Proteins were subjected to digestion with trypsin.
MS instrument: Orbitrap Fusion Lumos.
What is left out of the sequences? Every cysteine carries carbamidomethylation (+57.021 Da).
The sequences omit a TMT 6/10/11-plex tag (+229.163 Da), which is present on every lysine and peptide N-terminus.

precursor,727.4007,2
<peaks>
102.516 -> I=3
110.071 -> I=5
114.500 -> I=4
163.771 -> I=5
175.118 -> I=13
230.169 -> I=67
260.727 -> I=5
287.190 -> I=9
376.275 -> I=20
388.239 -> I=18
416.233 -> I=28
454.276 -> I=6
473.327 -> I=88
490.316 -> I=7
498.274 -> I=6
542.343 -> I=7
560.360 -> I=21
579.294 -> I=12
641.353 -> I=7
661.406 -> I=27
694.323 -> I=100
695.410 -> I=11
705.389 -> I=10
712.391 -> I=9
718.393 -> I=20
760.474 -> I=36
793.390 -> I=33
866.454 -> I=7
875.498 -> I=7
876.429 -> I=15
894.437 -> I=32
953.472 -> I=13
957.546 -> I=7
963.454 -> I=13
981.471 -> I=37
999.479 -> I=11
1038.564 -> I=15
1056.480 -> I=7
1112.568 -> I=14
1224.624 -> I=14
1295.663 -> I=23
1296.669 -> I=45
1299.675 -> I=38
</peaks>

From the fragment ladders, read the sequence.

Given a precursor m/z of 727.4007 and a charge of 2+, the neutral mass equals 1452.787 Da.

Here is the y series, read from the C-terminus and starting from water plus a proton (19.018):
y1 376.275: +357.257 = K(+229.16)
y2 473.327: +97.052 = P
y3 560.360: +87.033 = S
y4 661.406: +101.046 = T
y5 760.474: +99.068 = V
y6 875.498: +115.024 = D
y7 1038.564: +163.066 = Y
Taking the last y ion from MH+ leaves 415.23 = perhaps W, or A + D, or E + G, after taking off the terminal +229.16 (order unknown)

b series, reading in from the N-terminus, initial value a proton (1.007):
b1 287.190: +286.183 = G with the terminal +229.16
b2 416.233: +129.043 = E
b3 579.294: +163.061 = Y
b4 694.323: +115.029 = D
b5 793.390: +99.067 = V
b6 894.437: +101.047 = T
b7 981.471: +87.034 = S
Step from the last b ion to MH+ less water: 454.31 = perhaps K(+229.16) + P (order unknown)

Matched peptide: GEYDVTSPK. Calculated mass: 1452.787 Da.

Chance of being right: 99%
Interpreted peaks: 230.169 -> intact tag, 287.190 -> b1, 376.275 -> y1, 388.239 -> a2, 416.233 -> b2, 473.327 -> y2, 542.343 -> y3-H2O, 560.360 -> y3, 579.294 -> b3, 661.406 -> y4, 694.323 -> b4, 718.393 -> parent-H2O^2, 760.474 -> y5, 793.390 -> b5, 875.498 -> y6, 876.429 -> b6-H2O, 894.437 -> b6, 953.472 -> a7, 963.454 -> b7-H2O, 981.471 -> b7, 1038.564 -> y7